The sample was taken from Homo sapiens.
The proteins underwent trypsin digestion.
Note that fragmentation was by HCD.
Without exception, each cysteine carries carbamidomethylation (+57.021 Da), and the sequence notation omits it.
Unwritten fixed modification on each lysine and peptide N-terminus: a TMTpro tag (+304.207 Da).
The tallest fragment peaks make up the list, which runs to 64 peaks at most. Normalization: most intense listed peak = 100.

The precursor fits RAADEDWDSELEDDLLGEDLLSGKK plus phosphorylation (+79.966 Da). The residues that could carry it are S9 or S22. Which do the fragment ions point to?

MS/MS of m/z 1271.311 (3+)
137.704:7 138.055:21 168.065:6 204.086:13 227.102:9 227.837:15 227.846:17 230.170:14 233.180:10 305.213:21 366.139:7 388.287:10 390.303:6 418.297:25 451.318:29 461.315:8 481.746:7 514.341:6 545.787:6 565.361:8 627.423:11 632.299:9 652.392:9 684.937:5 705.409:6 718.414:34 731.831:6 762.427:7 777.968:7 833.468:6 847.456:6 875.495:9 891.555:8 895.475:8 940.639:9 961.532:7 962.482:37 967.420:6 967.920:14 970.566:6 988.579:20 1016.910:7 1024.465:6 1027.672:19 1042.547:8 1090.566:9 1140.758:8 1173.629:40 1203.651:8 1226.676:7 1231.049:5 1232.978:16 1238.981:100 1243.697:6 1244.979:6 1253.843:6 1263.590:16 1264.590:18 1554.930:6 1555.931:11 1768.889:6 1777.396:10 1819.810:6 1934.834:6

The modification must be on S9, not on S22, to fit y(6)(2+) at 627.423, y(4) at 1027.672 and y(5) at 1140.758. The modified residue is S9: RAADEDWDS[+79.9663]ELEDDLLGEDLLSGKK.

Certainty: 99%
Annotation: 451.318 = y(1), 940.639 = y(3), 1027.672 = y(4), 514.341 = y(4)(2+), 1140.758 = y(5), 1253.843 = y(6), 627.423 = y(6)(2+), 684.937 = y(7)(2+), 1554.930 = y(9), 777.968 = y(9)(2+), 461.315 = b(1), 718.414 = b(4), 847.456 = b(5), 962.482 = b(6), 481.746 = b(6)(2+), 1263.590 = b(8), 632.299 = b(8)(2+), 967.420 = b(14)-H3PO4(2+), 1231.049 = b(19)-H3PO4(2+), 305.213 = intact tag, 967.920 = b(14)-H3PO4(2+)+i, 1264.590 = b(8)+i, 1555.931 = y(9)+i